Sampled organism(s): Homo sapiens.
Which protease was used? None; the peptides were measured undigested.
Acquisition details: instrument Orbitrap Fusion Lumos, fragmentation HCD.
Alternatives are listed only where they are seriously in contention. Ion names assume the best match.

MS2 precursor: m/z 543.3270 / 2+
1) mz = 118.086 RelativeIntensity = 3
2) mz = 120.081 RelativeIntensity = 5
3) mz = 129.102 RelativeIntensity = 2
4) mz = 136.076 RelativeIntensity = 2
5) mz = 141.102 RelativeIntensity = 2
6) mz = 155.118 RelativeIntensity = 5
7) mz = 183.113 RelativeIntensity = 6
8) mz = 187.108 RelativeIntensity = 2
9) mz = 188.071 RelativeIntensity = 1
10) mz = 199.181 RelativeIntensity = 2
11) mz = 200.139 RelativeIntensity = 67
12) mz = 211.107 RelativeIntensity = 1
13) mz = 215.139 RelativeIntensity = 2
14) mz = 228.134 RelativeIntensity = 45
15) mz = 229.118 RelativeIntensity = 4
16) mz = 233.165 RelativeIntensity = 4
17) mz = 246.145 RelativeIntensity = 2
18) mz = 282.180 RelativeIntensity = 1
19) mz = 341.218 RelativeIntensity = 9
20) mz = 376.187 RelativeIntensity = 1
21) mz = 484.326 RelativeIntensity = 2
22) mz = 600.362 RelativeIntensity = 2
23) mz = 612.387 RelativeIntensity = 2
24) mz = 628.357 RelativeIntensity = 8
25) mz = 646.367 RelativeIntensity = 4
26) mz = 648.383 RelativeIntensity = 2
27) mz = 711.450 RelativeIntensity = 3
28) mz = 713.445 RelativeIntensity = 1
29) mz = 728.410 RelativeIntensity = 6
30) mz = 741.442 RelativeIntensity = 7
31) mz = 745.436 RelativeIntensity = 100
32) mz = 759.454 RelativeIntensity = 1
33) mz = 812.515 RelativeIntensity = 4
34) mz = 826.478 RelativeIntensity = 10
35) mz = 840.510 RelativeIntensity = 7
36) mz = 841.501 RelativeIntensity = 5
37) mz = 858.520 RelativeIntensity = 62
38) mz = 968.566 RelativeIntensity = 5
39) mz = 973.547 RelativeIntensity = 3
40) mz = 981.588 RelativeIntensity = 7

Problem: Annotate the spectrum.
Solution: 118.086 (y1+) | 246.145 (y2+) | 648.383 (y5+) | 745.436 (y6+) | 858.520 (y7+) | 228.134 (b2+) | 341.218 (b3+) | 741.442 (b6+) | 840.510 (b7+) | 968.566 (b8+) | 229.118 (y2-NH3+) | 728.410 (y6-NH3+) | 841.501 (y7-NH3+) | 211.107 (b2-NH3+) | 200.139 (a2+) | 713.445 (a6+) | 812.515 (a7+) | 628.357 (internal PRFVQ) | 120.081 (imm. F)

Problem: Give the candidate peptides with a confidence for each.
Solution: NIIPRFVQV
Match confidence: 0.99
Probable second peptide in the scan: LFDVQLRPV (2+, m/z 543.82): 215.139 (y2+) | 376.187 (b3+) | 484.326 (y4+) | 612.387 (y5+) | 711.450 (y6+) | 826.478 (y7+) | 973.547 (y8+)